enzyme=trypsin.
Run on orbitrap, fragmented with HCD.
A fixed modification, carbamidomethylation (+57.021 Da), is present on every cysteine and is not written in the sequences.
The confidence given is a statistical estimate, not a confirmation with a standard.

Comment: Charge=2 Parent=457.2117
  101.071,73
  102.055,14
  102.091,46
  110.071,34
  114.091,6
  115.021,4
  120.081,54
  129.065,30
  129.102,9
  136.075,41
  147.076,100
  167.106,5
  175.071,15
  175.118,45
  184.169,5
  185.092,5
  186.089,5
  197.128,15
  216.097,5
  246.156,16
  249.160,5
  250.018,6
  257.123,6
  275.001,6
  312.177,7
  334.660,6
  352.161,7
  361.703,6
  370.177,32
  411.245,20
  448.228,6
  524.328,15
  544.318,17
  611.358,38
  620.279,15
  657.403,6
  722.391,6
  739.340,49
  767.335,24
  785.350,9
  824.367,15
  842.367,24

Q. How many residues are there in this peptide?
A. 9 residues long.

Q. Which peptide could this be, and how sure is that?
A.
- AGYRDGFGA, secure

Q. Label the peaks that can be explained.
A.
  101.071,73 a2
  102.055,14 unknown
  102.091,46 unknown
  110.071,34 unknown
  114.091,6 unknown
  115.021,4 unknown
  120.081,54 imm F
  129.065,30 b2
  129.102,9 unknown
  136.075,41 imm Y
  147.076,100 y2
  167.106,5 unknown
  175.071,15 unknown
  175.118,45 unknown
  184.169,5 unknown
  185.092,5 unknown
  186.089,5 unknown
  197.128,15 unknown
  216.097,5 unknown
  246.156,16 unknown
  249.160,5 unknown
  250.018,6 unknown
  257.123,6 unknown
  275.001,6 unknown
  312.177,7 unknown
  334.660,6 unknown
  352.161,7 unknown
  361.703,6 unknown
  370.177,32 unknown
  411.245,20 unknown
  448.228,6 b4
  524.328,15 unknown
  544.318,17 unknown
  611.358,38 unknown
  620.279,15 b6
  657.403,6 unknown
  722.391,6 unknown
  739.340,49 unknown
  767.335,24 b7
  785.350,9 y7
  824.367,15 b8
  842.367,24 y8